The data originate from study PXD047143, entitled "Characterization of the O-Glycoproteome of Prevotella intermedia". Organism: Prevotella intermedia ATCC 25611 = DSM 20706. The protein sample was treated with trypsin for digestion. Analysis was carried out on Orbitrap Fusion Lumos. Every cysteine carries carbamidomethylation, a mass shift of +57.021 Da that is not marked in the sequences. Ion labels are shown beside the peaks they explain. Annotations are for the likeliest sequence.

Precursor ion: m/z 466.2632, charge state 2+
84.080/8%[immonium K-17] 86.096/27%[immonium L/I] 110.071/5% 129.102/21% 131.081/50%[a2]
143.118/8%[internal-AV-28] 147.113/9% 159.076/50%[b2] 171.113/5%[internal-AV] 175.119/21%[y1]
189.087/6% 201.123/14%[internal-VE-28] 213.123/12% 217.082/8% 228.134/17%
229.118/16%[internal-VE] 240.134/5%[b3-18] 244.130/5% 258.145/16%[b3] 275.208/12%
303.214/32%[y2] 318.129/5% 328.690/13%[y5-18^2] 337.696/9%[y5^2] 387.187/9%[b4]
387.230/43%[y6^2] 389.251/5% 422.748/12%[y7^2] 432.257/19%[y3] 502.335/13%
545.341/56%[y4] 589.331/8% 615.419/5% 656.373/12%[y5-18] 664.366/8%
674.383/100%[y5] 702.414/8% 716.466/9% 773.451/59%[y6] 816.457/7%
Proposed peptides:
1) SAVEIEKR (confidence 99%)
Mods: none | Precursor error: -1.7 ppm | Share of listed intensity explained: 78% | Backbone bonds with an ion: 7 of 7